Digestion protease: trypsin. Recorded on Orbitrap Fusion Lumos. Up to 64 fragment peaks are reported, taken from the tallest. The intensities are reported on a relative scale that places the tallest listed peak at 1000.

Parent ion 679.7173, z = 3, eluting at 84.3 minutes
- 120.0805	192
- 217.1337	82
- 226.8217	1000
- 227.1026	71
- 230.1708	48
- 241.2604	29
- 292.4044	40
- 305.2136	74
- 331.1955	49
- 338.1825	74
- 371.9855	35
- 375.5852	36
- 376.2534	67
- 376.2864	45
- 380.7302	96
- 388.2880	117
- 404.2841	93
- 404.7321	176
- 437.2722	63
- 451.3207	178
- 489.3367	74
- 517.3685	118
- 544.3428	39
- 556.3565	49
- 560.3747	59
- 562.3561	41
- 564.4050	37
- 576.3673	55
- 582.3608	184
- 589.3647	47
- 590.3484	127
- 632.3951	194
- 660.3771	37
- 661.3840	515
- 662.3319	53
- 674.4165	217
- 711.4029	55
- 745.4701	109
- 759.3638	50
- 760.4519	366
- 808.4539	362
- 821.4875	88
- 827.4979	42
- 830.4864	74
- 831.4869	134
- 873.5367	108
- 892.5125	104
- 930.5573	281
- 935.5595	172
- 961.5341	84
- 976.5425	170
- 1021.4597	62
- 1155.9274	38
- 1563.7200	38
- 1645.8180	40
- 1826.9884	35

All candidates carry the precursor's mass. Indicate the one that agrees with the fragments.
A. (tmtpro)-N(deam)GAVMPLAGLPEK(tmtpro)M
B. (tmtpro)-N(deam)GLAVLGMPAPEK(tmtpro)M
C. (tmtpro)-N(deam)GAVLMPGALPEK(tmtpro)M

B, namely (tmtpro)-N(deam)GLAVLGMPAPEK(tmtpro)M. In terms of matched b and y ions, the counts are 4 for A, 10 for B and 5 for C.

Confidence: fairly confident
Ions assigned:
ion	m/z
b4	661.3840
b5	760.4519
y4	808.4539
b7	930.5573
y2	582.3608
y4²⁺	404.7321
y6	976.5425
b3	590.3484
b6	873.5367
cleaved tag	305.2136
y3	711.4029
internal PAPEK(tmtpro)	827.4979
a3	562.3561